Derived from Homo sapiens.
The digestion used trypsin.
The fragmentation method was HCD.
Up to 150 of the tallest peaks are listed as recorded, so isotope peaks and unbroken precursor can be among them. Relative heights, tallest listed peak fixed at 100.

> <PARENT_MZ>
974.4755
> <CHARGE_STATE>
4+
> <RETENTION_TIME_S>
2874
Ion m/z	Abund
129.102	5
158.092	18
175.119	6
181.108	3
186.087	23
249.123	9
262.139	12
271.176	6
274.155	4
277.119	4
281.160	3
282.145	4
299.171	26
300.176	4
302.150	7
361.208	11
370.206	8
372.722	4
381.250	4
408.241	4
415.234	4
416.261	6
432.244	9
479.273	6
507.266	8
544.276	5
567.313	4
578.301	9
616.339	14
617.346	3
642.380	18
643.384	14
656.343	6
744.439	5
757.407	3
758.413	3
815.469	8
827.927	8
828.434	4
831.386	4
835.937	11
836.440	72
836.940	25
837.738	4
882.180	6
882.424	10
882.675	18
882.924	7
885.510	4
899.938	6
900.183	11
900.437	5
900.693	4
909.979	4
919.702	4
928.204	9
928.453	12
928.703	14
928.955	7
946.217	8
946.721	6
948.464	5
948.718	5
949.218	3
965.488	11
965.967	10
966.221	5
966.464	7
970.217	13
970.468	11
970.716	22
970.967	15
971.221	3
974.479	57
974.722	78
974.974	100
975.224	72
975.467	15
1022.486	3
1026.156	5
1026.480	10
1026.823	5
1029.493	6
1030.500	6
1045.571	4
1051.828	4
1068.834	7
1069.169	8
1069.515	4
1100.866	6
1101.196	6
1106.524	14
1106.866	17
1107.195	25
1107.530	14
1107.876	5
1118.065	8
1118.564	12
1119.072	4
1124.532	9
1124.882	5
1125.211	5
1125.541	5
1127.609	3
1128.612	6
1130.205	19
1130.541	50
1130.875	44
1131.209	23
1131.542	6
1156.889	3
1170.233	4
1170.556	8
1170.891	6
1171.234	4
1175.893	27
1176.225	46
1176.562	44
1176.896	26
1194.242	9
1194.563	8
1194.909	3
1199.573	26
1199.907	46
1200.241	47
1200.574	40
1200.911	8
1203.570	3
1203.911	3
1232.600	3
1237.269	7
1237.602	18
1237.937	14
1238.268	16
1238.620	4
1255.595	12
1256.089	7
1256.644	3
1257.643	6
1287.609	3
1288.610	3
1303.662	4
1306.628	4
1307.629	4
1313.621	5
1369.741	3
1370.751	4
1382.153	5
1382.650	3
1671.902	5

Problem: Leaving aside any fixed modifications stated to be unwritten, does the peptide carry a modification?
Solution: Yes, namely carbamidomethylation on C14.

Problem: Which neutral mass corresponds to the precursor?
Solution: First m/z − 1.00728, then × 4: 3893.873 Da.

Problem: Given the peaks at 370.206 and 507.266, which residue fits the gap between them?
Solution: The residue matching the gap of 137.060 is histidine (H), residue mass 137.059.

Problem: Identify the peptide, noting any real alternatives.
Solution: NALAHALQSARHDC(+57.02)DLLREQYEEETEAKAELQR (99%)

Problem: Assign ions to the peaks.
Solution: 158.092 [a2], 175.119 [y1], 186.087 [b2], 271.176 [a3], 281.160 [b3-H2O], 282.145 [b3-NH3], 299.171 [b3], 300.176 [b3 iso1], 370.206 [b4], 372.722 [y6 2+], 408.241 [y7 2+], 416.261 [y3], 479.273 [a5], 507.266 [b5], 567.313 [b11 2+], 578.301 [b6], 616.339 [y5], 617.346 [y5 iso1], 744.439 [y6], 815.469 [y7], 899.938 [y30 4+], 900.183 [y30 4+ iso1], 900.437 [y30 4+ iso2], 900.693 [y30 4+ iso3], 928.204 [y31 4+], 928.453 [y31 4+ iso1], 928.703 [y31 4+ iso2], 928.955 [y31 4+ iso3], 970.217 [prec-NH3 4+], 970.468 [prec-NH3 4+ iso1], 970.716 [prec-NH3 4+ iso2], 970.967 [prec-NH3 4+ iso3], 974.479 [prec 4+], 974.722 [prec 4+ iso1], 974.974 [prec 4+ iso2], 975.224 [prec 4+ iso3], 1026.156 [y25 3+], 1045.571 [y9], 1068.834 [y26 3+], 1069.169 [y26 3+ iso1], 1106.524 [y27 3+], 1106.866 [y27 3+ iso1], 1107.195 [y27 3+ iso2], 1107.530 [y27 3+ iso3], 1118.065 [y18 2+], 1118.564 [y18 2+ iso1], 1119.072 [y18 2+ iso2], 1130.205 [y28 3+], 1130.541 [y28 3+ iso1], 1130.875 [y28 3+ iso2], 1131.209 [y28 3+ iso3], 1175.893 [y29 3+], 1176.225 [y29 3+ iso1], 1176.562 [y29 3+ iso2], 1176.896 [y29 3+ iso3], 1199.573 [y30 3+], 1199.907 [y30 3+ iso1], 1200.241 [y30 3+ iso2], 1200.574 [y30 3+ iso3], 1237.269 [y31 3+], 1237.602 [y31 3+ iso1], 1237.937 [y31 3+ iso2], 1238.268 [y31 3+ iso3], 1255.595 [y20 2+], 1256.089 [y20 2+ iso1], 1287.609 [b22-H2O 2+], 1303.662 [y11]
Apparently also in the isolation window: EFPGFLENQKDPLAVDK [z=2] - 262.139 [y2], 277.119 [b2], 361.208 [y3], 432.244 [y4], 642.380 [y6], 757.407 [y7], 1127.609 [y10], 1256.644 [y11]